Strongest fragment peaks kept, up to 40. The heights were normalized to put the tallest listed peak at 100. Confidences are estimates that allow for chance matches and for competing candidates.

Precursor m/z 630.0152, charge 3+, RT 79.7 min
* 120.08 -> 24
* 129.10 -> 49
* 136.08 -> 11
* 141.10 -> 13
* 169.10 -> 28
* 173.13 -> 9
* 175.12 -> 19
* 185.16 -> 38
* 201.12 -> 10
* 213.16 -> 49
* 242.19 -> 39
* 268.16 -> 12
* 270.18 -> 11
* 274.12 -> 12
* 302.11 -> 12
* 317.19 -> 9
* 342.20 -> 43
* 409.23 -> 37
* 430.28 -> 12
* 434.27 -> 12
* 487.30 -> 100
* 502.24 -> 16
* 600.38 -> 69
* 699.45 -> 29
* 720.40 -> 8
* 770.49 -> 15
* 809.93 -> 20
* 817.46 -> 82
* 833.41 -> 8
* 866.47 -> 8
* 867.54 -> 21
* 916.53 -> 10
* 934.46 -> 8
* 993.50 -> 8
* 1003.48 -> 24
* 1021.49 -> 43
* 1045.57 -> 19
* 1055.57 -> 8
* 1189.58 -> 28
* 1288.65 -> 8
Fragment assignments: 129.10 is a1, 136.08 is Y immonium, 141.10 is int PA-CO, 169.10 is int PA, 175.12 is y1, 185.16 is int VL-CO, 213.16 is int VL, 242.19 is a2, 268.16 is int PAV, 270.18 is b2, 317.19 is y3, 430.28 is y4, 434.27 is y9++, 487.30 is y5, 502.24 is b8-H2O++, 600.38 is y6, 699.45 is y7, 770.49 is y8, 809.93 is y15++, 833.41 is b6, 866.47 is y16++, 867.54 is y9, 934.46 is b7, 993.50 is a8, 1003.48 is b8-H2O, 1021.49 is b8, 1189.58 is b10, 1288.65 is b11
ID: [+57.0215]-VLYREDTSPAVLGLAAR [75%]

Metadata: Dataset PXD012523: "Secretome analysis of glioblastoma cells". The analysed material came from Homo sapiens. Sample details: strain: LN308 glioblastoma cell line; material: conditioned medium (secretome); medium: serum-free DMEM; extract: ethanol-precipitated proteins, tryptic digest. Proteolysis: trypsin. Spectra were acquired by HCD fragmentation; the instrument was Q Exactive.